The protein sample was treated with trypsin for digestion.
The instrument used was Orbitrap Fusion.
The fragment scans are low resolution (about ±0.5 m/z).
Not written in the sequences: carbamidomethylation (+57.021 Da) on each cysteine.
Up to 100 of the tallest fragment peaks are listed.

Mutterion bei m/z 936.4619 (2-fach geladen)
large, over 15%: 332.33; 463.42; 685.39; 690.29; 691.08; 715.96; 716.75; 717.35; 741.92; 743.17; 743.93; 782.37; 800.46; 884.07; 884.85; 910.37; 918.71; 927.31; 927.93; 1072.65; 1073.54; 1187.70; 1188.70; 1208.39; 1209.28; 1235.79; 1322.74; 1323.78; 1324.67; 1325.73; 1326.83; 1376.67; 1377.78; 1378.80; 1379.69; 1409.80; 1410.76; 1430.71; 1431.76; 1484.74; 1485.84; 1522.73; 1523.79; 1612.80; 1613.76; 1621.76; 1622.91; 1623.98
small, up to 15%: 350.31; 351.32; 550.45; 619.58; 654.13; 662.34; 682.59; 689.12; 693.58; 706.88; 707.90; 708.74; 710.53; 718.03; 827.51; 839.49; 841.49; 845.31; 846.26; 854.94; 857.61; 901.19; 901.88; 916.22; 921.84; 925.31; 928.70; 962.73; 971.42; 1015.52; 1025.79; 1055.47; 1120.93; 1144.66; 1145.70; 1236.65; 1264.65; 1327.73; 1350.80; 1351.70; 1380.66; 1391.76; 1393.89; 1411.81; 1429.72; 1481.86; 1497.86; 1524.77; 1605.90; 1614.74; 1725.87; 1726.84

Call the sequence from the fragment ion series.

The precursor appears at m/z 936.4619 with charge 2+; its neutral mass is 1870.909 Da.

From a start of water plus a proton (19.018), the y ions read from the C-terminal end:
y ion 685.39: +666.37 = unidentified residues
y ion 1015.52: +330.13 = unidentified residues
y ion 1235.79: +220.27 = a gap (could be G + Y, in either order)
y ion 1322.74: +86.95 = S
y ion 1409.80: +87.06 = S
y ion 1522.73: +112.93 = L/I
y ion 1621.76: +99.03 = V
Interval from the last y ion to the full peptide (MH+): 250.16 = a gap (could be H + L/I, or S + Y, in either order)

In the b series, reading runs from the N-terminus and begins at a proton (1.007):
b ion 350.31: +349.30 = a gap (could be W + Y, in either order)
b ion 463.42: +113.11 = L/I
b ion 550.45: +87.03 = S
b ion 857.61: +307.16 = a gap (could be C(+57.02) + F, or C(+57.02) + M(+15.99), in either order)
b ion 971.42: +113.81 = N
b ion 1187.70: +216.28 = a gap (could be D + T, or E + S, in either order)
b ion 1350.80: +163.10 = Y
b ion 1497.86: +147.06 = F
b ion 1612.80: +114.94 = D
b ion 1725.87: +113.07 = L/I
MH+ - H2O - last b ion: 128.04 = K/Q

That gives {250.16}VLSS{220.27}N{216.28}YFDL(K/Q); these steps do not settle the rest. Leu and Ile weigh the same, so both are written L.

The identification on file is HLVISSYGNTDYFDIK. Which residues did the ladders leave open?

250.16 = HL (calculated 250.143)
220.27 = YG (calculated 220.085)
216.28 = TD (calculated 216.075)
Whole peptide: calculated 1870.910 Da, measured 1870.909.

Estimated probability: 99%
Identified fragments:
ion	m/z
b3-H2O	332.33
b3	350.31
b4	463.42
b5	550.45
b6-H2O	619.58
y5	685.39
b7-H2O or y6-H2O	782.37
y6 or b7	800.46
b8-H2O	839.49
b8	857.61
parent-H2O^2	927.93
b9	971.42
y8	1015.52
y9 or b10	1072.65
b11	1187.70
b11 isotope	1188.70
y10	1235.79
y10 isotope	1236.65
y11	1322.74
y11 isotope	1323.78
b12	1350.80
b12 isotope	1351.70
y12-H2O	1391.76
y12	1409.80
y12 isotope	1410.76
b13	1497.86
y13	1522.73
y13 isotope	1523.79
b14	1612.80
b14 isotope	1613.76
y14	1621.76
y14 isotope	1622.91
b15	1725.87
b15 isotope	1726.84